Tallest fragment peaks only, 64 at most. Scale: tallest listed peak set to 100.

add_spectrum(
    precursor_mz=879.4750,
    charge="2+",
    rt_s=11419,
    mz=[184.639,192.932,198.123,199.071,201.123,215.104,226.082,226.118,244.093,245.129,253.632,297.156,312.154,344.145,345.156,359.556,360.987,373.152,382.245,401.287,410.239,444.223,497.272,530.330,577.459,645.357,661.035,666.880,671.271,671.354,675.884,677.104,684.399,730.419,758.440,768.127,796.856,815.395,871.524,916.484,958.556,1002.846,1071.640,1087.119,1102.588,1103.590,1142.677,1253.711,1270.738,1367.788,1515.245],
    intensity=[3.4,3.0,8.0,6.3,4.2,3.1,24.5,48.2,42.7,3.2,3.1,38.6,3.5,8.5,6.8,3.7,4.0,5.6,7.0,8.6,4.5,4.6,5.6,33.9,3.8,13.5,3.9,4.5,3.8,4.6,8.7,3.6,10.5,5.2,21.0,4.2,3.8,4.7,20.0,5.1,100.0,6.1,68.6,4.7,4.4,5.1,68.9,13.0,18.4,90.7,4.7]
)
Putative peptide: ENFPQAISLLDELLR
Assignment confidence: very high
Modified residues: none; Molecular formula: C79H128N20O25; Precursor mass error: -0.3 ppm; Matched intensity: 84%; Backbone bonds with an ion: 11 of 14; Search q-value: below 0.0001; Protein match: Peptidase, M16 family (CT1548, Q8KC77)
Matched peaks:
198.123 → PQ-CO internal
201.123 → IS internal
226.082 → b2-H2O
226.118 → PQ internal
244.093 → b2
245.129 → FP internal
297.156 → PQA internal
373.152 → b3-H2O
401.287 → y3
410.239 → PQAI internal
444.223 → FPQA internal
497.272 → PQAIS internal
530.330 → y4
645.357 → y5
675.884 → y12-NH3 2+
684.399 → y12 2+
758.440 → y6
871.524 → y7
958.556 → y8
1071.640 → y9
1142.677 → y10
1253.711 → y11-NH3
1270.738 → y11
1367.788 → y12

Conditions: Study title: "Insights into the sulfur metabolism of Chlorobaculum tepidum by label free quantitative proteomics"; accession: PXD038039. The sample derives from Chlorobaculum tepidum TLS. Conditions of this sample: material: whole cell lysate; time: 40 hours post incubation. For digestion, trypsin was used. The fragmentation method was HCD.